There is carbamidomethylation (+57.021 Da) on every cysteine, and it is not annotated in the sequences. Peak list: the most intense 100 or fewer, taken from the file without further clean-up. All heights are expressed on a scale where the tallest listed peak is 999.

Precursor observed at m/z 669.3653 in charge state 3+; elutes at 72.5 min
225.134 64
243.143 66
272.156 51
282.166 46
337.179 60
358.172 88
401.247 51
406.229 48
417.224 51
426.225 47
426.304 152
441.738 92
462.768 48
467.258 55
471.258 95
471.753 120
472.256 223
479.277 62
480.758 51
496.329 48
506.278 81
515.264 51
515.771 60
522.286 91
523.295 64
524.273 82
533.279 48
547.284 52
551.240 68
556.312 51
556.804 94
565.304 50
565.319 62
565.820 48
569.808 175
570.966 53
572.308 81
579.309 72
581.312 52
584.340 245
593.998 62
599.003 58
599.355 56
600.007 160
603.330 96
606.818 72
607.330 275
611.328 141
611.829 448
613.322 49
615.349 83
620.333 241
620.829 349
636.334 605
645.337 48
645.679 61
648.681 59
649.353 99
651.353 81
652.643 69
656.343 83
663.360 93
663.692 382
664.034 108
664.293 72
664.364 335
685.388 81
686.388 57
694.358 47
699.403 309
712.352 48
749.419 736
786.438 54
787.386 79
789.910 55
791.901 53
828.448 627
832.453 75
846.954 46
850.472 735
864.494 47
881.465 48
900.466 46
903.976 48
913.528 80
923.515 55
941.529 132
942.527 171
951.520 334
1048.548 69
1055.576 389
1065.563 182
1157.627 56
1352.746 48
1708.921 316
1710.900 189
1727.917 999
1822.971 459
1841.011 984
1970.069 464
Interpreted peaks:
- internal NK, 243.14
- internal NKD, 358.17
- y7-NH3²⁺, 417.22
- b4, 426.30
- y8-H2O²⁺, 467.26
- internal INKD, 471.26
- y4, 522.29
- y9-H2O²⁺, 524.27
- y9²⁺, 533.28
- b11-H2O²⁺, 569.81
- y10-NH3²⁺, 581.31
- b12-H2O²⁺, 620.33
- b12-NH3²⁺, 620.83
- y5, 636.33
- y11-H2O²⁺, 645.34
- precursor-H2O³⁺, 663.36
- precursor-NH3³⁺, 663.69
- b7, 699.40
- y6, 749.42
- b8, 828.45
- y7-H2O, 832.45
- y7, 850.47
- b9-H2O, 923.52
- b9, 941.53
- y8, 951.52
- y9-NH3, 1048.55
- b10, 1055.58
- y9, 1065.56
- b13-H2O, 1352.75
- b16-NH3, 1710.90
- b16, 1727.92
- b17-H2O, 1822.97
- b17, 1841.01
First choice: KLALSGEELNTTINKDLF [secure, 99%]
Modifications: none
Elemental formula: C89H148N22O30
Calculated monoisotopic mass: 2005.0732 Da
Mass error: +0.4 ppm
Intensity explained: 58%
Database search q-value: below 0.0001
Neutral mass: 2005.074 Da
Residues the ladder does not order: K1-L4, S5-E7, K15-D16

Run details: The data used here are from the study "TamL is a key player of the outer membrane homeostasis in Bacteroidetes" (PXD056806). Organism: Flavobacterium johnsoniae. Cleaved with trypsin. The measurements were made on timsTOF Pro.